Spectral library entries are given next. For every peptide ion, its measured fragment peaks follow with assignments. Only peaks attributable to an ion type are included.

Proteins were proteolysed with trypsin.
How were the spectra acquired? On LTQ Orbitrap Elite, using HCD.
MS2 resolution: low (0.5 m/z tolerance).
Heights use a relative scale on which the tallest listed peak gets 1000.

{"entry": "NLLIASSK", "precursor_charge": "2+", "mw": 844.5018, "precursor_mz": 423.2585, "peaks": {"129.1": [133, "y1-H2O"],"147.2": [93, "y1"],"200.2": [1000, "a2"],"216.2": [50, "y2-H2O"],"217.1": [62, "y2-NH3"],"228.2": [233, "b2"],"234.2": [118, "y2"],"303.2": [33, "y3-H2O"],"321.2": [220, "y3"],"323.2": [37, "b3-H2O"],"324.3": [61, "b3-NH3"],"341.2": [166, "b3"],"366.4": [485, "y7^2"],"374.2": [59, "y4-H2O"],"392.2": [362, "y4"],"393.2": [57, "y4 M+1"],"454.3": [29, "b4"],"487.3": [38, "y5-H2O"],"505.3": [467, "y5"],"506.3": [104, "y5 M+1"],"508.3": [33, "b5-NH3"],"600.4": [48, "y6-H2O"],"618.4": [631, "y6"],"619.4": [194, "y6 M+1"],"731.5": [117, "y7"],"732.4": [62, "y7 M+1"]}}
Probability: 99%

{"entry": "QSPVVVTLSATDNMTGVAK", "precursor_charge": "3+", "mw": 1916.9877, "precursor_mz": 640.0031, "peaks": {"199.1": [142, "b2-NH3"],"216.1": [188, "b2"],"218.2": [329, "y2"],"356.3": [123, "y4-H2O or b7^2"],"374.3": [241, "y4"],"395.2": [542, "b4-NH3"],"412.3": [121, "b4"],"447.4": [262, "b9-H2O^2"],"468.9": [120, "y9^2"],"475.4": [296, "y5"],"493.3": [238, "b5-H2O"],"494.3": [273, "b5-NH3"],"511.3": [293, "b5"],"512.3": [119, "b5 M+1"],"606.4": [180, "y6"],"610.4": [450, "b6"],"611.3": [149, "b6 M+1"],"693.4": [589, "b7-H2O"],"711.4": [351, "b7"],"720.4": [380, "y7"],"721.4": [146, "y7 M+1"],"835.4": [615, "y8"],"836.5": [232, "y8 M+1"],"936.5": [1000, "y9"],"937.4": [433, "y9 M+1"],"989.5": [140, "y10-H2O"],"1007.5": [457, "y10"],"1008.5": [263, "y10 M+1"],"1076.5": [298, "y11-H2O"],"1077.6": [200, "y11-H2O M+1"],"1094.6": [645, "y11"],"1095.6": [373, "y11 M+1"]}}
Probability: 99%